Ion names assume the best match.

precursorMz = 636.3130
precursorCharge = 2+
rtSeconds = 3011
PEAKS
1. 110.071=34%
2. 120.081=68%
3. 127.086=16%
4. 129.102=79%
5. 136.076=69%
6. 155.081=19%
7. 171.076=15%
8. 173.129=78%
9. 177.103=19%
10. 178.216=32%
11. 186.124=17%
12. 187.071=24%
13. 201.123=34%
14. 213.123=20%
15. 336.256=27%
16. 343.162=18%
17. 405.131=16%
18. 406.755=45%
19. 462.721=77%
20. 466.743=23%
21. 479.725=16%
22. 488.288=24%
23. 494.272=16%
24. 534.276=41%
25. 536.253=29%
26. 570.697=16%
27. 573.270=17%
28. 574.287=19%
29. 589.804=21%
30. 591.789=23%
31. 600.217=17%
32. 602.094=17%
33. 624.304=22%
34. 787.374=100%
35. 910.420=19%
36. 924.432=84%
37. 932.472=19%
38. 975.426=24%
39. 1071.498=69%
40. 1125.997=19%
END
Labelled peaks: [(624.304, "y5"), (787.374, "y6 +Y"), (924.432, "y7 +H"), (462.721, "y7^2"), (1071.498, "y8 +F"), (536.253, "y8^2"), (201.123, "b2 +SL"), (932.472, "b7"), (466.743, "b7^2"), (591.789, "b9^2 +YS"), (173.129, "a2"), (110.071, "H immonium"), (120.081, "F immonium"), (136.076, "Y immonium")]
Likeliest peptide: SLFHYRQYSA
How sure: very strong
Formula: C59H82N16O16 | Error: +1.6 ppm | Explained intensity: 54% | Backbone bonds with an ion: 6 of 9 | Species: Homo sapiens | Residues the ladder does not order: S1-L2, R6-Q7, Y8-S9

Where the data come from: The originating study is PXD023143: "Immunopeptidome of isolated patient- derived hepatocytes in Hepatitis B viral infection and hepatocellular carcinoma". Organism of origin: Homo sapiens. The study maps HLA class I peptides presented by primary hepatocytes isolated from liver tissue of patients with HBV infection and/or hepatocellular carcinoma, to find HBV-derived and tumour-associated antigen peptides for immunotherapy. Hepatocytes from tumour-free and tumour tissues were isolated without perfusion, HLA-I complexes were immunoprecipitated, and the eluted peptides were identified by LC-MS/MS. Sample conditions: extract: HLA-I bound peptides (immunoprecipitation). Enzyme: none (no digestion step). Peptides were fragmented with HCD and the spectra were recorded on Orbitrap Fusion Lumos.